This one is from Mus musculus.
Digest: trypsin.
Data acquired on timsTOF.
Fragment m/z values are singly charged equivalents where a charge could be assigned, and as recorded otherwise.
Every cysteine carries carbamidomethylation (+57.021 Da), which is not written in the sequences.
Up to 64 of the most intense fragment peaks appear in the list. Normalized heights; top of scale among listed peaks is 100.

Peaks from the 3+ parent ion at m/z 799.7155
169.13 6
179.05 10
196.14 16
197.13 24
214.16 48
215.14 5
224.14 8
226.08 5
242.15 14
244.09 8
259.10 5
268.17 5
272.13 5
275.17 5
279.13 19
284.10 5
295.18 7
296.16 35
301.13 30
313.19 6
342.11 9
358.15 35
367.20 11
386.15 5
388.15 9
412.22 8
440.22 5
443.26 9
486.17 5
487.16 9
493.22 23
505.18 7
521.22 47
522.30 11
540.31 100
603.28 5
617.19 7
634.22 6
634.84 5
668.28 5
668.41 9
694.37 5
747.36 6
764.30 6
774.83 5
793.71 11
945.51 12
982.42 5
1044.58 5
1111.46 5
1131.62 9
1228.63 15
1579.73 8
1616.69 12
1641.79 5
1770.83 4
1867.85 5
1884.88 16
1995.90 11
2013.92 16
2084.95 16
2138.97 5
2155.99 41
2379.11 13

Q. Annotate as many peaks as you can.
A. a2 at 214.16 | b2-18 at 224.14 | EN-18 internal at 226.08 | b2 at 242.15 | EN internal at 244.09 | AAE internal at 272.13 | y2 at 275.17 | b3-18 at 295.18 | b3-17 at 296.16 | b3 at 313.19 | b4-17 at 367.20 | y4 at 443.26 | y5 at 540.31 | y11(2+) at 634.84 | b12-18(2+) at 668.28 | y6 at 668.41 | b14-18(2+) at 774.83 | precursor-18(3+) at 793.71 | y8 at 945.51 | b9-18 at 982.42 | y9 at 1044.58 | b10-18 at 1111.46 | y10 at 1131.62 | y14 at 1641.79 | y15 at 1770.83 | y16-17 at 1867.85 | y16 at 1884.88 | y17-18 at 1995.90 | y17 at 2013.92 | y18 at 2084.95 | y19-17 at 2138.97 | y19 at 2155.99

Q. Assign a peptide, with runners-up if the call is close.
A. QIAAENEEDEHSVNYKPPAQK
How sure: almost certain

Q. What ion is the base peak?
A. m/z 540.31: y5, the last 5 residues (PPAQK), charge 1+.

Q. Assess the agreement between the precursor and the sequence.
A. The calculated m/z is 799.7154, so the error is +0.1 ppm.

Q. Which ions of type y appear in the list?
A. y2, y4, y5, y6, y8, y9, y10, y11, y14, y15, y16, y17, y18 and y19.